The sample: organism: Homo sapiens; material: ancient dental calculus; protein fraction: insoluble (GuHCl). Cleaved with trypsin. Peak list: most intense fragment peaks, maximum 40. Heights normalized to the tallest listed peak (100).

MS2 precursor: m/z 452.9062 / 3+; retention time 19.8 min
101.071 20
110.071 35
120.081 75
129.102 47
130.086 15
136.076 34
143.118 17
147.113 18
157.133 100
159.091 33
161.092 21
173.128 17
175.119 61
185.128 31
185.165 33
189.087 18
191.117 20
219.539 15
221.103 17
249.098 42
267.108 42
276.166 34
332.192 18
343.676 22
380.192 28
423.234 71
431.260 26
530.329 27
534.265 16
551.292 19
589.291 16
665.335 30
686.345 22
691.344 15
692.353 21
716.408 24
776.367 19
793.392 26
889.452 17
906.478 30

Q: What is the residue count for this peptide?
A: Residue count: 11.

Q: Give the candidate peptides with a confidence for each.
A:
- ALEHLQNQFTR, probability 0.99

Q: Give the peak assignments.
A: 101.07 immonium Q; 110.07 immonium H; 120.08 immonium F; 157.13 a2+; 175.12 y1+; 185.13 b2+; 249.10 internal EH-H2O; 267.11 internal EH; 276.17 y2+; 380.19 internal LEH; 423.23 y3+; 534.27 y4-NH3+; 551.29 y4+; 665.34 y5+; 776.37 y6-NH3+; 793.39 y6+; 889.45 y7-NH3+; 906.48 y7+

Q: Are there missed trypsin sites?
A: Missed cleavages: none.